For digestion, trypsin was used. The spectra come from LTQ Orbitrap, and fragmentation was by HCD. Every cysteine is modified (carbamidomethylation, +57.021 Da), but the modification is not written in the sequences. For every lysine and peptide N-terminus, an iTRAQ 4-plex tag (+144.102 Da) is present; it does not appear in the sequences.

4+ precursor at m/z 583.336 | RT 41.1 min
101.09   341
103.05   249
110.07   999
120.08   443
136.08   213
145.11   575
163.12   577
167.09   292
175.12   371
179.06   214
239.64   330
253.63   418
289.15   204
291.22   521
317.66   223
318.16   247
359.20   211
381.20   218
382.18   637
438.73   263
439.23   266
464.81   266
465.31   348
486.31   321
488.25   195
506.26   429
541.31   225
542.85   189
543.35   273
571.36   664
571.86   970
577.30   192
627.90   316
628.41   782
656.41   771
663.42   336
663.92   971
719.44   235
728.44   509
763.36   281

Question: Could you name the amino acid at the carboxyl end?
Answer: Arginine, i.e. R.

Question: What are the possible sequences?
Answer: HSHAGELEALGGVKPAVLTR
Match confidence: 0.99

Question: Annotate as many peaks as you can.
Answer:
imm. H 110.07
cleaved tag 145.11
y1 175.12
b3++ 253.63
b4++ 289.15
b5++ 317.66
b6++ 382.18
b7++ 438.73
b7++ iso1 439.23
y7++ 464.81
internal GGVK 486.31
b3-H2O 488.25
b3 506.26
y9++ 542.85
y10++ 571.36
b4 577.30
y11++ 627.90
y6 656.41
y12++ 663.42
b6 763.36

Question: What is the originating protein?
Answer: Band 3 anion transport protein (SLC4A1, P02730), residues 161 to 180.

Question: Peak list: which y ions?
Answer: y1, y6, y7, y9, y10, y11 and y12.